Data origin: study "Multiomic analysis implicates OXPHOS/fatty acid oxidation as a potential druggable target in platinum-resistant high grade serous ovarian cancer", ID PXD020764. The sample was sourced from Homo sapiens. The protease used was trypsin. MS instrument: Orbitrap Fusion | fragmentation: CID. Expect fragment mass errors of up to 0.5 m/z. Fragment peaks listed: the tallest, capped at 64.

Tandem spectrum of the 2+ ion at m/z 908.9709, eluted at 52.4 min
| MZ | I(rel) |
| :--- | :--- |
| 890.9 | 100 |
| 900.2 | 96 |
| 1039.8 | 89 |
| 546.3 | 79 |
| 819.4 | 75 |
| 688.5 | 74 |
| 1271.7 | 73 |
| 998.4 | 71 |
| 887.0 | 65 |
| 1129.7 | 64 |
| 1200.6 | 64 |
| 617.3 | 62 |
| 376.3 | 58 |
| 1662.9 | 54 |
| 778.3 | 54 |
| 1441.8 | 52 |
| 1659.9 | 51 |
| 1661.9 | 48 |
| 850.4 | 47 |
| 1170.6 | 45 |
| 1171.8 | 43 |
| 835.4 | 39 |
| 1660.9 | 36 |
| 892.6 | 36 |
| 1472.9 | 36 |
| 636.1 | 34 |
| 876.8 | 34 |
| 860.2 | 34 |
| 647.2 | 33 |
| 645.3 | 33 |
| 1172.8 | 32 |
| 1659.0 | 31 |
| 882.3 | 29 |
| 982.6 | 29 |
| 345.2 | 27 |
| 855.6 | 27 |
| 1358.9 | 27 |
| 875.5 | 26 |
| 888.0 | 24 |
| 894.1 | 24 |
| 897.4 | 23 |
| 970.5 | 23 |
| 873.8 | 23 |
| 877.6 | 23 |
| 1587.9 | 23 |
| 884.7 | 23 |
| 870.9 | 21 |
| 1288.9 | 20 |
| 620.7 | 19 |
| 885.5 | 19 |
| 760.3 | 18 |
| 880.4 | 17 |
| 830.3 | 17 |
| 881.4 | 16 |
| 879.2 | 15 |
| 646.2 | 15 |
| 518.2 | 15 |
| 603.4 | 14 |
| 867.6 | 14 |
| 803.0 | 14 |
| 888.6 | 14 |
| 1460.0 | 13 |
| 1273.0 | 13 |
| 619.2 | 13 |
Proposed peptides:
- [+229.1629]-DNSTMGYMAAK[+42.0106]K[+229.1629] (prob. 0.99)
PTMs: a TMT 6/10/11-plex tag on the N-terminus, acetylation on K11 and a TMT 6/10/11-plex tag on K12
Formula: C72[13C]8H131N17[15N]2O24S2
Error: +0.4 ppm
Explained intensity: 48%
Bond coverage: 10 of 11
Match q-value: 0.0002
Protein: Heat shock protein HSP 90-alpha (HSP90AA1, P07900)
Position in protein: 621-632
Organism: Homo sapiens
Assigned peaks: 345.2 = b1; 376.3 = y1; 518.2 = a3; 546.3 = b3 or y2; 617.3 = y3; 619.2 = a4; 647.2 = b4; 688.5 = y4; 760.3 = b5-H2O; 778.3 = b5; 819.4 = y5; 835.4 = b6; 900.2 = prec-H2O++; 970.5 = a7; 982.6 = y6; 998.4 = b7; 1039.8 = y7; 1170.6 = y8; 1200.6 = b9; 1271.7 = y9; 1358.9 = y10; 1441.8 = b11; 1472.9 = y11